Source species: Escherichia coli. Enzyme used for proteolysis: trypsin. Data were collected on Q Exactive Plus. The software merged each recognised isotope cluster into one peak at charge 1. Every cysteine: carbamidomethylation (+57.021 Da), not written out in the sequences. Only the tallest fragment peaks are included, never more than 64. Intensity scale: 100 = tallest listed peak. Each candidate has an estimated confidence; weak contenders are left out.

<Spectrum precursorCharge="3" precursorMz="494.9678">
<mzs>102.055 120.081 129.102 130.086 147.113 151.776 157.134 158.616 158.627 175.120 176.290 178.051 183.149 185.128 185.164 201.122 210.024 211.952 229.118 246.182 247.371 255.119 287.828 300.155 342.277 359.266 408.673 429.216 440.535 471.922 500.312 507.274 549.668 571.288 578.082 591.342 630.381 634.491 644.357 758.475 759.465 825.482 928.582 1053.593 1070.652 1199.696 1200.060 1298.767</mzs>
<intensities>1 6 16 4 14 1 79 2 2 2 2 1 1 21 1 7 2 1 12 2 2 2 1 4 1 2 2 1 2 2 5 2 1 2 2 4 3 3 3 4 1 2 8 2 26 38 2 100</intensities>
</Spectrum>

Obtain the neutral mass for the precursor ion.
1481.882 Da [(m/z − 1.00728) × 3].

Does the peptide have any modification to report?
Nope.

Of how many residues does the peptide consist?
15 residues in total.

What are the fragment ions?
102.055 [immonium E]; 129.102 [y1-H2O]; 130.086 [y1-NH3]; 147.113 [y1]; 157.134 [a2]; 185.128 [b2]; 201.122 [int(VE-CO)]; 229.118 [int(VE)]; 246.182 [y2]; 300.155 [int(VEA)]; 359.266 [y3]; 500.312 [y10(2+)]; 591.342 [y12-H2O(2+)]; 630.381 [y6]; 758.475 [y7]; 928.582 [y9]; 1070.652 [y11]; 1199.696 [y12]; 1298.767 [y13]

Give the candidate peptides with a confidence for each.
AIVEAAGLKVGDIVK [0.99]

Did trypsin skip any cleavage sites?
Yes, 1; the enzyme did not cut after K9.

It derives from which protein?
2-iminobutanoate/2-iminopropanoate deaminase (ridA, P0AF93), residues 59 to 73.

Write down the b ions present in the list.
b2.

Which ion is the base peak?
Peak at m/z 1298.767, assigned y13: the last 13 residues (VEAAGLKVGDIVK), charge 1+.